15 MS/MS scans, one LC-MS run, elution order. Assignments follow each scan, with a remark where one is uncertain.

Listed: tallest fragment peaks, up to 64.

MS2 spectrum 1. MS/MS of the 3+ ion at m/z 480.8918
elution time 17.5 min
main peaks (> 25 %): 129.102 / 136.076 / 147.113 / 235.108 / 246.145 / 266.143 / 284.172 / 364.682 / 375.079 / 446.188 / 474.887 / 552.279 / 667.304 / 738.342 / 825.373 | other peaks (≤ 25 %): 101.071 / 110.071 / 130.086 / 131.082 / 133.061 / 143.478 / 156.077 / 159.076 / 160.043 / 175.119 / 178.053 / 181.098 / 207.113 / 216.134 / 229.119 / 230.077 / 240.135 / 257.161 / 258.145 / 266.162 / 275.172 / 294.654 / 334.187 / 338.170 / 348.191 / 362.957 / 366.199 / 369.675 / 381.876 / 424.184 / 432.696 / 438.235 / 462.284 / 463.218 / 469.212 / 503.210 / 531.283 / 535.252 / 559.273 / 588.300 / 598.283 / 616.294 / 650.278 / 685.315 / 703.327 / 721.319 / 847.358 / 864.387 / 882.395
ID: SKS(fo)DIGSADNYQK
Chance of being right: 75%
Alternative assignments: (fo)-SKSDIGSADNYQK, 5%; S(fo)KSDIGSADNYQK, 5%
Positional isomers that this scan does not fully resolve.
Annotated peaks, taking the likeliest candidate:
y1 147.113
y2 275.172
y3 438.235
y4 552.279
y5 667.304
y6 738.342
y6(2+) 369.675
y7 825.373
y8 882.395
b2 216.134
b4 446.188
b5 559.273
b6 616.294
b7 703.327
y1-H2O 129.102
y1-NH3 130.086
y2-H2O 257.161
y2-NH3 258.145
y4-NH3 535.252
y5-NH3 650.278
y6-NH3 721.319
y8-H2O 864.387
y8-H2O(2+) 432.696
b6-H2O 598.283
b7-H2O 685.315
a6 588.300
prec-H2O(3+) 474.887
internal SA-CO 131.082
internal SA 159.076
internal DI 229.119
internal DN 230.077
Q immonium 101.071
Y immonium 136.076

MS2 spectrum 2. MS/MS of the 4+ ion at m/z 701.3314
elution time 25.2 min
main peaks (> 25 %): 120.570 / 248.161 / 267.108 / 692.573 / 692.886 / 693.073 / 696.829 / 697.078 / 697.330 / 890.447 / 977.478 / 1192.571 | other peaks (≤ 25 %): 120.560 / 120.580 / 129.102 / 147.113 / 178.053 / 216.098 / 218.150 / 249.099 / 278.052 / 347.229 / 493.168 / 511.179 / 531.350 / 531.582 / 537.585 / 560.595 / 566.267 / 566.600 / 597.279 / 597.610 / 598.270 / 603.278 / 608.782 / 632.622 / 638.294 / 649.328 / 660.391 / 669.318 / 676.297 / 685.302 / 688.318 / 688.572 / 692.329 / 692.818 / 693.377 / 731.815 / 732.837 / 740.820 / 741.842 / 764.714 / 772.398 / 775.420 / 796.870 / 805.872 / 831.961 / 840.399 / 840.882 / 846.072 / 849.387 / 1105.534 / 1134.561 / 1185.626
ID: EHEDSKAANSK(cam)DIQSQSDDEALVTK
Chance of being right: 30%
Alternative assignments: EHEDSK(cam)AANSKDIQSQSDDEALVTK, 30%; EHEDSKAANSKD(cam)IQSQSDDEALVTK, 10%
Positional isomers that this scan does not fully resolve.
Annotated peaks, taking the likeliest candidate:
y1 147.113
y2 248.161
y3 347.229
y5 531.350
y6 660.391
y7 775.420
y8 890.447
y9 977.478
y10 1105.534
y11 1192.571
y21(3+) 764.714
y23(3+) 846.072
b2 267.108
b4 511.179
b12(2+) 685.302
b13(2+) 741.842
b14(2+) 805.872
b14(3+) 537.585
b15(2+) 849.387
b15(3+) 566.600
b17(3+) 638.294
y1-H2O 129.102
b2-H2O 249.099
b4-H2O 493.168
b12-H2O(2+) 676.297
b13-H2O(2+) 732.837
b14-H2O(2+) 796.870
b15-NH3(2+) 840.882
prec-H2O(4+) 696.829
prec-NH3(4+) 697.078
internal QS 216.098
prec-NH3(4+) isotope 697.330

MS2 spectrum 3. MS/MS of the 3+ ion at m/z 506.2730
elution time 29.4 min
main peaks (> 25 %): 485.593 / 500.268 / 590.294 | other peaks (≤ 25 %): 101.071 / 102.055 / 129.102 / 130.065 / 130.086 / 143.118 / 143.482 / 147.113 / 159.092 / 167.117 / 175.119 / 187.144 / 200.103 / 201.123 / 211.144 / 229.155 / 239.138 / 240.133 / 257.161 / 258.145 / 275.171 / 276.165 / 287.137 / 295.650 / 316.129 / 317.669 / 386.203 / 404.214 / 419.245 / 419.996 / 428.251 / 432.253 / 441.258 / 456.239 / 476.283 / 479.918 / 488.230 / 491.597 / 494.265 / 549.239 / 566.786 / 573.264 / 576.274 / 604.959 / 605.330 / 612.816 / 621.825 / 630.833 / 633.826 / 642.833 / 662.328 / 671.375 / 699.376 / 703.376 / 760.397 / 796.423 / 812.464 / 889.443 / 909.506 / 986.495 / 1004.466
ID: (ac)-TIKKDEGIWEQK
Chance of being right: 85%
Alternative assignments: -
Annotated peaks:
y1 147.113
y2 275.171
y3 404.214
y4 590.294
y4(2+) 295.650
y5 703.376
y6 760.397
y7 889.443
y8 1004.466
y9(2+) 566.786
y10(2+) 630.833
b10(2+) 621.825
y1-H2O 129.102
y1-NH3 130.086
y2-H2O 257.161
y2-NH3 258.145
y3-H2O 386.203
y4-NH3 573.264
y4-NH3(2+) 287.137
b2-H2O 239.138
b7-H2O 796.423
b8-H2O 909.506
b10-H2O(2+) 612.816
a2 229.155
prec-H2O(3+) 500.268
internal WE 316.129
Q immonium 101.071
E immonium 102.055
W immonium 159.092

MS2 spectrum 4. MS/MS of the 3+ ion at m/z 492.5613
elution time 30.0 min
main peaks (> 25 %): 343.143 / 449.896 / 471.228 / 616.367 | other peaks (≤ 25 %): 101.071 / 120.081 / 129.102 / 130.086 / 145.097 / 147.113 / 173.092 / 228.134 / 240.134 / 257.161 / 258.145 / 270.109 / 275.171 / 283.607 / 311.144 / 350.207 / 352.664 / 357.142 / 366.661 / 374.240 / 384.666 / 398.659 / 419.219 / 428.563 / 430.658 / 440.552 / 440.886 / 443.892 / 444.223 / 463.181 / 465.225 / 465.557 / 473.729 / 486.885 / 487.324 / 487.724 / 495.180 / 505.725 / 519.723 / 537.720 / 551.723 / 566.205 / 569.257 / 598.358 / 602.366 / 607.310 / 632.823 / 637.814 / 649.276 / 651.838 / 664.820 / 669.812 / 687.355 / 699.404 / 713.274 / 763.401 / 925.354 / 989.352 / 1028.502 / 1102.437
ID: M(diox)DRMFM(ox)ELVQK
Chance of being right: 55%
Alternative assignments: MDRM(diox)FM(ox)ELVQK, 30%
Positional isomers that this scan does not fully resolve.
Annotated peaks, taking the likeliest candidate:
y1 147.113
y2 275.171
y3 374.240
y4 487.324
y5 616.367
y6 763.401
b4 566.205
b4(2+) 283.607
b5 713.274
b5(2+) 357.142
b6(2+) 430.658
b7 989.352
b7(2+) 495.180
b8 1102.437
b8(2+) 551.723
y1-H2O 129.102
y1-NH3 130.086
y2-H2O 257.161
y2-NH3 258.145
y5-H2O 598.358
y6-CH4SO 699.404
b7-CH4SO 925.354
prec-CH4SO(3+) 471.228
prec-NH3(3+) 486.885
Q immonium 101.071
F immonium 120.081

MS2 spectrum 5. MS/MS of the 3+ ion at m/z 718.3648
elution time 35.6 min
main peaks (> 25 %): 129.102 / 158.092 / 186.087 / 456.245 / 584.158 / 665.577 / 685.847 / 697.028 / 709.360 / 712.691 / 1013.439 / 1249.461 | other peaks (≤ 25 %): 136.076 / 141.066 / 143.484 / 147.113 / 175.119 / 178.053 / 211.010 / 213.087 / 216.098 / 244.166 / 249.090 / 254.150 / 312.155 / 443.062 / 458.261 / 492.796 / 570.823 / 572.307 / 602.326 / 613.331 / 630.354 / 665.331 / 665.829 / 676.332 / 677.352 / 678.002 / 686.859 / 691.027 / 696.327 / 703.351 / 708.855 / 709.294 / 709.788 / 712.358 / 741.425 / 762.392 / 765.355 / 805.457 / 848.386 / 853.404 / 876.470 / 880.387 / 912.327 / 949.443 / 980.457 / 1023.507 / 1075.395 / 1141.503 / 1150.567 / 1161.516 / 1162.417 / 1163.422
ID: RVDELKGTLQTM(ox)M(diox)AENIR
Chance of being right: 40%
Alternative assignments: -
Annotated peaks:
y1 175.119
y5 602.326
y6 765.355
y8 1013.439
y9 1141.503
b5 613.331
b6 741.425
b10(2+) 570.823
y1-NH3 158.092
y8-CH4SO 949.443
prec-CH4SO(3+) 697.028
prec-H2O(3+) 712.358
prec-NH3(3+) 712.691

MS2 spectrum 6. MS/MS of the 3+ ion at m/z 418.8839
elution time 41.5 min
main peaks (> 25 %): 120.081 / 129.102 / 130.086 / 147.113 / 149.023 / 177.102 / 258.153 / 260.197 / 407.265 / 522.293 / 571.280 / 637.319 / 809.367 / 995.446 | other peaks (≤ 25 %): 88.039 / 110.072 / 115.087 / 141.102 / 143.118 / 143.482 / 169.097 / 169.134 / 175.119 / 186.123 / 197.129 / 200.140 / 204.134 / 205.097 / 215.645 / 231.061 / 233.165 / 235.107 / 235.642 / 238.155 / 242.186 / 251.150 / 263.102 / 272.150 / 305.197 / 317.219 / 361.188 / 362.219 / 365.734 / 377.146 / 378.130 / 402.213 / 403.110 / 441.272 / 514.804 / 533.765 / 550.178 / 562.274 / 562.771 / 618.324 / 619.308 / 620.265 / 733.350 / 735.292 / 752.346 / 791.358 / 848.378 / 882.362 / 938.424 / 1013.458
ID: IKGFD(cam)DDFIK
Chance of being right: 70%
Alternative assignments: -
Annotated peaks:
y1 147.113
y2 260.197
y3 407.265
y3(2+) 204.134
y4 522.293
y5 637.319
y6 809.367
y8 1013.458
y9(2+) 571.280
b2 242.186
b5 618.324
b6 733.350
b7 848.378
b8 995.446
y1-H2O 129.102
y1-NH3 130.086
y5-H2O 619.308
y6-H2O 791.358
y7-H2O 938.424
y9-H2O(2+) 562.274
y9-NH3(2+) 562.771
b3-H2O(2+) 141.102
internal GF-CO 177.102
internal KG 186.123
internal GF 205.097
internal DD 231.061
internal DF-CO 235.107
internal DF 263.102
internal GFD(cam) 377.146
internal DDF 378.130
internal D(cam)DD 403.110
internal FD(cam)DD 550.178
D immonium 88.039
F immonium 120.081

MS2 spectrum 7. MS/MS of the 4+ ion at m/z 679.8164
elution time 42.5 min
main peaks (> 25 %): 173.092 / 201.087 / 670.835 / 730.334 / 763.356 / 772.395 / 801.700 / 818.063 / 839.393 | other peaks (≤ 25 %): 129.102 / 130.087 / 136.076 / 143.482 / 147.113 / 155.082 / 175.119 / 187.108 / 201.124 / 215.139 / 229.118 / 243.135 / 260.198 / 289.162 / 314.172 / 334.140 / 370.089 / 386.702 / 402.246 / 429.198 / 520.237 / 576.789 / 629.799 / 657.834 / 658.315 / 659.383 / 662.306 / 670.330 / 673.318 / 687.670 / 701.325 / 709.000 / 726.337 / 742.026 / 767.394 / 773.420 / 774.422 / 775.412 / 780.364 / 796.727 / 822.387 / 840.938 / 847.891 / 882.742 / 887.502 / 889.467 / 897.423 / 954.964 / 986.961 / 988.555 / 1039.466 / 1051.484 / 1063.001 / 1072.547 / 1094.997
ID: AELDVSESELKDM(ox)TIMM(diox)EQGQKR
Chance of being right: 25%
Alternative assignments: AELDVSESELKDM(ox)TIM(diox)MEQGQKR, 15%
Positional isomers that this scan does not fully resolve.
Annotated peaks, taking the likeliest candidate:
y1 175.119
y8 1039.466
y8(2+) 520.237
y13(2+) 822.387
y16(2+) 986.961
y16(3+) 658.315
y17(2+) 1051.484
y17(3+) 701.325
y18(2+) 1094.997
y18(3+) 730.334
y19(3+) 763.356
y20(3+) 801.700
y21(4+) 629.799
b2 201.087
b3 314.172
b4 429.198
b15(2+) 839.393
y16-CH4SO(2+) 954.964
y18-CH4SO(2+) 1063.001
b7-H2O 726.337
a2 173.092
internal VS 187.108
internal LD-CO 201.124
internal TI 215.139
internal LD 229.118
internal EL 243.135

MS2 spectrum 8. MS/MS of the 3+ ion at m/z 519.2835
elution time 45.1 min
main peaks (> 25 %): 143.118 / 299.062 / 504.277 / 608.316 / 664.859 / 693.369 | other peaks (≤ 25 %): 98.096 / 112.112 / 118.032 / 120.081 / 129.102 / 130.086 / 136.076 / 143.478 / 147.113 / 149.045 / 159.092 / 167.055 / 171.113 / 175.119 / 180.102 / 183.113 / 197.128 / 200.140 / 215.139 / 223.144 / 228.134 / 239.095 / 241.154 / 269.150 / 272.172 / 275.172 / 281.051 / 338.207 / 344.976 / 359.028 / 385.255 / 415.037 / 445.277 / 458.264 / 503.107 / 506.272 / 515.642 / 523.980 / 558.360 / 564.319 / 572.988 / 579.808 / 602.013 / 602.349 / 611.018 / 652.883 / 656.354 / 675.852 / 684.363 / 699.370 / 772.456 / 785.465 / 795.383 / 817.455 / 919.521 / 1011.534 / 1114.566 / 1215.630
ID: no peptide assigned

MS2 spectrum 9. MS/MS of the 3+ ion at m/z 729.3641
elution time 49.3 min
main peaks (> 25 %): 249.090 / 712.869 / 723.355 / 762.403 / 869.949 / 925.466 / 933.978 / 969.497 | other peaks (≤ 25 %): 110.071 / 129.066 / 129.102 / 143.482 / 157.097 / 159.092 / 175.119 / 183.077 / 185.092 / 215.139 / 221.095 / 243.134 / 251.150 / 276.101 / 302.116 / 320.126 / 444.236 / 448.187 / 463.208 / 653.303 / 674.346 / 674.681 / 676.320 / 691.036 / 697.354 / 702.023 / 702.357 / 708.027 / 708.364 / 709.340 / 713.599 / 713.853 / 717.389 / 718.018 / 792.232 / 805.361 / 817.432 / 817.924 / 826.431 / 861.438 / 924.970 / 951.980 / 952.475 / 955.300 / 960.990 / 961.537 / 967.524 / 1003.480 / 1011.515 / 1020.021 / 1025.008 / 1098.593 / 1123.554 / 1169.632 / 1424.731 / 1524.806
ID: M(ox)TAQSQVS(-h2o)WAHPEYIKRR
Chance of being right: 85%
Alternative assignments: -
Annotated peaks:
y1 175.119
y7 961.537
y8 1098.593
y9 1169.632
y11 1424.731
y11(2+) 712.869
y12(2+) 762.403
y13(2+) 826.431
y14(2+) 869.949
y15(2+) 933.978
y16(2+) 969.497
y17(2+) 1020.021
b2 249.090
b3 320.126
b4 448.187
y13-H2O(2+) 817.432
y13-NH3(2+) 817.924
y14-NH3(2+) 861.438
y15-H2O(2+) 924.970
y15-NH3(2+) 925.466
y16-NH3(2+) 960.990
y17-NH3(2+) 1011.515
b3-H2O 302.116
a2 221.095
prec-CH4SO(3+) 708.027
prec-H2O(3+) 723.355
H immonium 110.071
W immonium 159.092
prec-CH4SO(3+) isotope 708.364

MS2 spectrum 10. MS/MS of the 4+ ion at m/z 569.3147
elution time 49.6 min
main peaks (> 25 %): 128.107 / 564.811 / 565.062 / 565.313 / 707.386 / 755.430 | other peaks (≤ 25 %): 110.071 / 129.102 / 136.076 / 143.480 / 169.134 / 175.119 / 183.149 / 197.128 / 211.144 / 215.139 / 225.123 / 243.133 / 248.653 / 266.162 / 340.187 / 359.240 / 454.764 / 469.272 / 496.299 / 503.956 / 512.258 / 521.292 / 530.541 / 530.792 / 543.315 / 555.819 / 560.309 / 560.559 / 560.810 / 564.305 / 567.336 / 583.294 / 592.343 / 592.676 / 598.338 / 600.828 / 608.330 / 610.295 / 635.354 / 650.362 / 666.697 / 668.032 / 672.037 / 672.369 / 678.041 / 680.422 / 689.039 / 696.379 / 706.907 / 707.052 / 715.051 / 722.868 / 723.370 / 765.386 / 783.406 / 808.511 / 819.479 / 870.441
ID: (ac)-LSQEHKPLVDYNKLAHALR
Chance of being right: 75%
Alternative assignments: -
Annotated peaks:
y1 175.119
y3 359.240
y4 496.299
y4(2+) 248.653
y5 567.336
y6 680.422
y7 808.511
y9(2+) 543.315
y10(2+) 600.828
y11(2+) 650.362
y12(2+) 706.907
y13(2+) 755.430
y13(3+) 503.956
y14(2+) 819.479
y15(3+) 592.343
y16(3+) 635.354
y17(3+) 678.041
y18(3+) 707.052
y18(4+) 530.541
b2 243.133
b6 765.386
b2-H2O 225.123
a1 128.107
a2 215.139
prec-H2O(4+) 564.811
prec-NH3(4+) 565.062
internal PL-CO 183.149
internal PL 211.144
internal HK 266.162
H immonium 110.071
Y immonium 136.076
y18(4+) isotope 530.792
prec-NH3(4+) isotope 565.313
y15(3+) isotope 592.676
y18(3+) isotope 707.386

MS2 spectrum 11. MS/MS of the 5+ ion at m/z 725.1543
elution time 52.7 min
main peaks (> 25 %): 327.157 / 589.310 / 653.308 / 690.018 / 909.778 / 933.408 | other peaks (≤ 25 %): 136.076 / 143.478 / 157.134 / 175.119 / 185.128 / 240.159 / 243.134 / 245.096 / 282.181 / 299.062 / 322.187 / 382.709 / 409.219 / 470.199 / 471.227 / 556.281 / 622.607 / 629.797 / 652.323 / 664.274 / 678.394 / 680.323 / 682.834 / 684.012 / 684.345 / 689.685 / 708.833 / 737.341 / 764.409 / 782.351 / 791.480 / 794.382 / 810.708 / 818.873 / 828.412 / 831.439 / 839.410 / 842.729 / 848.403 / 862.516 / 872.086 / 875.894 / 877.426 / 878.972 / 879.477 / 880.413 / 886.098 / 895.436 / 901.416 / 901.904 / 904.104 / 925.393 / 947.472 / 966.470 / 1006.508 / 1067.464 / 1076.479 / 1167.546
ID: (carb)-RGDDVRTNGIMTGGYNDPGNKPALIALEPM(ox)YAR
Chance of being right: 45%
Alternative assignments: -
Annotated peaks:
y1 175.119
y3 409.219
y5 653.308
y5(2+) 327.157
y6 782.351
y7 895.436
y8 966.470
y16(2+) 878.972
b11(2+) 629.797
b12(2+) 680.323
b13(2+) 708.833
b14(2+) 737.341
b15(2+) 818.873
b16(2+) 875.894
b17(2+) 933.408
b17(3+) 622.607
b20(2+) 1067.464
b23(3+) 810.708
b24(3+) 848.403
b25(3+) 886.098
b26(3+) 909.778
b27(3+) 947.472
y5-CH4SO 589.310
y7-H2O 877.426
internal AL-CO 157.134
internal AL 185.128
internal LE 243.134
internal PM(ox) 245.096
internal PAL 282.181
Y immonium 136.076
y16(2+) isotope 879.477

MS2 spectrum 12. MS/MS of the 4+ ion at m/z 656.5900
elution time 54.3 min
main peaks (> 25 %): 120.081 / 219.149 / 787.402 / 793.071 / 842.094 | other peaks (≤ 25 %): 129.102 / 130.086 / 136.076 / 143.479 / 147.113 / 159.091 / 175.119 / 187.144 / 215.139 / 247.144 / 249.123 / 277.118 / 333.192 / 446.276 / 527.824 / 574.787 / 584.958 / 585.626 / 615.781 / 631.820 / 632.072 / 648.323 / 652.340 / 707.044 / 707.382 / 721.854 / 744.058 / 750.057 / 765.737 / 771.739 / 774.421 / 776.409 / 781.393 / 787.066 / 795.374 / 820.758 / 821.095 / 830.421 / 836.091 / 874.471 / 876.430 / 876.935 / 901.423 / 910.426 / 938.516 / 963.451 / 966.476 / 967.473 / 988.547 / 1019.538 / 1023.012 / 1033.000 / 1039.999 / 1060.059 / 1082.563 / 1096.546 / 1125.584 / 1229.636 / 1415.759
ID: VFEENEKPVH(cam)KFFM(ox)TQIIWK
Chance of being right: 35%
Alternative assignments: VFEENEKPVHK(cam)FFM(ox)TQIIWK, 35%
Positional isomers that this scan does not fully resolve.
Annotated peaks, taking the likeliest candidate:
y1 147.113
y2 333.192
y3 446.276
y8 1082.563
y9 1229.636
y11(2+) 776.409
y13(2+) 874.471
y14(2+) 938.516
y16(2+) 1060.059
y16(3+) 707.044
y17(3+) 750.057
y18(3+) 793.071
y19(3+) 842.094
y19(4+) 631.820
b2 247.144
b16(2+) 1033.000
y1-H2O 129.102
y1-NH3 130.086
a2 219.149
internal FE-CO 249.123
internal FE 277.118
F immonium 120.081
W immonium 159.091
y19(4+) isotope 632.072
y16(3+) isotope 707.382

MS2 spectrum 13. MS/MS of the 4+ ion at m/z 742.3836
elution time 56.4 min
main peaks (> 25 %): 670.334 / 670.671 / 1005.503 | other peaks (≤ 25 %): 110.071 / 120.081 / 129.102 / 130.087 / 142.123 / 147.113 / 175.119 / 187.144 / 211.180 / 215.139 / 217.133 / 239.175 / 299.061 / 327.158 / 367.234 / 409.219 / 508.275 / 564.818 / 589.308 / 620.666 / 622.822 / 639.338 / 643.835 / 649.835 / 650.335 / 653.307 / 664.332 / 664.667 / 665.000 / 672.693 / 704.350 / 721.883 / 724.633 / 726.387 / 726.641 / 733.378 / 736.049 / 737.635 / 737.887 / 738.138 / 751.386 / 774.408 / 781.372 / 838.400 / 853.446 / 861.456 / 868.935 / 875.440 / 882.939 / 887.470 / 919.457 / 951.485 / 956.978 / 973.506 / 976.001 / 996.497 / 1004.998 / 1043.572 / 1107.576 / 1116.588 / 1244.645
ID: ASLHLNN(deam)HKITPFTFHGVISNITEM(ox)K
Chance of being right: 45%
Alternative assignments: ASLHLN(deam)NHKITPFTFHGVISNITEM(ox)K, 30%; ASLHLNNHKITPFTFHGVISNITEM(ox)K via the M+1 peak, 10%
Annotated peaks, taking the likeliest candidate:
y1 147.113
y7 838.400
y8 951.485
y10 1107.576
y11 1244.645
y11(2+) 622.822
y15(2+) 868.935
y16(2+) 919.457
y17(2+) 976.001
y22(3+) 853.446
y25(4+) 724.633
b4 409.219
b7 751.386
b13(2+) 737.887
b16(3+) 620.666
b18(3+) 672.693
y1-H2O 129.102
y1-NH3 130.087
y10-CH4SO 1043.572
y16-CH4SO(2+) 887.470
prec-CH4SO(4+) 726.387
prec-NH3(4+) 738.138
H immonium 110.071
F immonium 120.081
prec-CH4SO(4+) isotope 726.641

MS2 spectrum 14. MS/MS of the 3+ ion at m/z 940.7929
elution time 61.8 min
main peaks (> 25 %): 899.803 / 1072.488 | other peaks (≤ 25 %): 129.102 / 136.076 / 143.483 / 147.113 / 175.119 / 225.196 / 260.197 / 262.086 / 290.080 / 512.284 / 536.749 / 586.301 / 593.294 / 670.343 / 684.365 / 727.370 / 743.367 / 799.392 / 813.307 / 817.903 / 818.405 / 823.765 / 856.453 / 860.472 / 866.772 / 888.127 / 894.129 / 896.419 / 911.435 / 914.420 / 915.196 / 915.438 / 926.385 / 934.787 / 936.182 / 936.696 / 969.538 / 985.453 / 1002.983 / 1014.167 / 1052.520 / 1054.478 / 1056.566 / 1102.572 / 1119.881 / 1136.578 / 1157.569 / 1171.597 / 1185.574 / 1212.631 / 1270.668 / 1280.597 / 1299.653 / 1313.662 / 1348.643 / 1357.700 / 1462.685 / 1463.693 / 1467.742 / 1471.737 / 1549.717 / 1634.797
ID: ATDLRADLLSDVSNYISADDTAHDLK via the M+1 peak
Chance of being right: 90%
Alternative assignments: -
Annotated peaks:
y1 147.113
y2 260.197
y4 512.284
y6 684.365
y7 799.392
y8 914.420
y9 985.453
y10 1072.488
y10(2+) 536.749
y11 1185.574
y11(2+) 593.294
y12 1348.643
y13 1462.685
y14 1549.717
b7 743.367
b8 856.453
b9 969.538
b10 1056.566
b11 1171.597
b11(2+) 586.301
b12 1270.668
b13 1357.700
b14 1471.737
b15 1634.797
b15(2+) 817.903
b24(2+) 1280.597
y1-H2O 129.102
y8-H2O 896.419
y10-H2O 1054.478
b13-H2O(2+) 670.343
b14-H2O(2+) 727.370
prec-NH3(3+) 934.787
Y immonium 136.076
b15(2+) isotope 818.405
y13 isotope 1463.693

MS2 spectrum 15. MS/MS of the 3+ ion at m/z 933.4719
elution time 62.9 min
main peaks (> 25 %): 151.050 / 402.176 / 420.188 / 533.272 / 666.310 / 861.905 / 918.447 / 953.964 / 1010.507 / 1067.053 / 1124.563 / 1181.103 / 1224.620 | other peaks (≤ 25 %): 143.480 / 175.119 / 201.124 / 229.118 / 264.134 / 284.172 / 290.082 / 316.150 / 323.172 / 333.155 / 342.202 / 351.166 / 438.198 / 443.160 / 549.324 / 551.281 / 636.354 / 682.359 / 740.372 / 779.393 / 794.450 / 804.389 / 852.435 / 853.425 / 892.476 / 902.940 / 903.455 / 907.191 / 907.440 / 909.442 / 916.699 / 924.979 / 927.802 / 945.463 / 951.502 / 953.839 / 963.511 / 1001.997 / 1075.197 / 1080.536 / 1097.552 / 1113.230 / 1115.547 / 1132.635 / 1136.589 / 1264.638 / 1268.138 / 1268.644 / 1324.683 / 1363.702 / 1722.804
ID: none found

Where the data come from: The sample is from Caenorhabditis elegans. Recombinant proteins cross-linked with 0.5 mM BS3, cross-linked bands excised from SDS-PAGE, in-gel trypsin digest; Vanquish Neo with 50 cm µPAC Neo column, 60 min gradient; Orbitrap Ascend DDA, stepped HCD. Sample details: treatment: BS3 cross-linking; dose: 0.5 mM BS3; extract: in-gel trypsin digest of cross-linked bands. The enzyme used for digestion was trypsin. Measurements were performed with Orbitrap Ascend as the instrument.